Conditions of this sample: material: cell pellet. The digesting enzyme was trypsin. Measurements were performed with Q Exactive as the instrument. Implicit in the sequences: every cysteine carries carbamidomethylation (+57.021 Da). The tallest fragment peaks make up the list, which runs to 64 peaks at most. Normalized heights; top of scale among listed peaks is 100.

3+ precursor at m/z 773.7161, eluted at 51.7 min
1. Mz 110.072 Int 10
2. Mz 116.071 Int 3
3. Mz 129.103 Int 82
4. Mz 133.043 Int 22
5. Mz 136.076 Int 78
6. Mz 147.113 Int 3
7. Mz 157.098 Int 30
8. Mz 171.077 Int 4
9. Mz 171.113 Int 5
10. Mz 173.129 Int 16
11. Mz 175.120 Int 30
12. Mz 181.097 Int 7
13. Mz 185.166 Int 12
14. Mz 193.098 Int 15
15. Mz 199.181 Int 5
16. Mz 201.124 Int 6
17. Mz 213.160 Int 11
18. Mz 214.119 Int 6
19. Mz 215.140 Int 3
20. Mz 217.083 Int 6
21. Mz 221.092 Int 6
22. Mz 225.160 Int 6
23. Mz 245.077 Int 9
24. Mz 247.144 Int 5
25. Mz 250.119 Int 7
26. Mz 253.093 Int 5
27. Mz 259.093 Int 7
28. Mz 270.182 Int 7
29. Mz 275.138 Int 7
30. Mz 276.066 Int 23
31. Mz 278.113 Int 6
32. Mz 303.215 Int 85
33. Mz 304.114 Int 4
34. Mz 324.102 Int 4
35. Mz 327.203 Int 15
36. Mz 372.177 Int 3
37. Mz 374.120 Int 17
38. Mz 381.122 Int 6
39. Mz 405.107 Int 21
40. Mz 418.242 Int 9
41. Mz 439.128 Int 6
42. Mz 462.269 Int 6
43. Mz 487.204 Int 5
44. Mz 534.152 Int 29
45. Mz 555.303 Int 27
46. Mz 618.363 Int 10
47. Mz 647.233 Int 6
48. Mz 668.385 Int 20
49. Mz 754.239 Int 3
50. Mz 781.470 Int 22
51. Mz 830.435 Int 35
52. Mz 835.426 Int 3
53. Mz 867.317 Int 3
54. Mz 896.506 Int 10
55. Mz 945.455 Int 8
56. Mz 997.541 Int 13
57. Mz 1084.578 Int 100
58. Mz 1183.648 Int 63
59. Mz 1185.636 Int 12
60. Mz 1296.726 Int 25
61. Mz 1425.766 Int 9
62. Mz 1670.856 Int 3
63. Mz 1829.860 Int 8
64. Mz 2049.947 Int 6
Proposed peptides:
#1 GVLGYCDEEIVSTDIIHDKR [firm, 99%]
Elemental formula: C99H159N27O35S
Calculated mass: 2318.1213 Da
Share of listed intensity explained: 83%
Residues whose order the peaks leave open: G1-V2, D7-E8
Labelled peaks: y1 = 175.120, y2 = 303.215, y3 = 418.242, y4 = 555.303, y5 = 668.385, y6 = 781.470, y7 = 896.506, y8 = 997.541, y9 = 1084.578, y10 = 1183.648, y11 = 1296.726, y12 = 1425.766, y14++ = 835.426, y15 = 1829.860, y17 = 2049.947, b2 = 157.098, b3 = 270.182, b4 = 327.203, a2 = 129.103, internal-LG = 171.113, internal-VL-CO = 185.166, internal-GY-CO = 193.098, internal-VL = 213.160, internal-TD = 217.083, internal-GY = 221.092, internal-DE = 245.077, internal-HD = 253.093, internal-EE = 259.093, internal-CD = 276.066, internal-STD = 304.114, internal-YC = 324.102, internal-EEI = 372.177, internal-DEE = 374.120, internal-GYC = 381.122, internal-CDE = 405.107, internal-YCD = 439.128, internal-DEEI = 487.204, internal-CDEE = 534.152, H immonium = 110.072, C(cam) immonium = 133.043, Y immonium = 136.076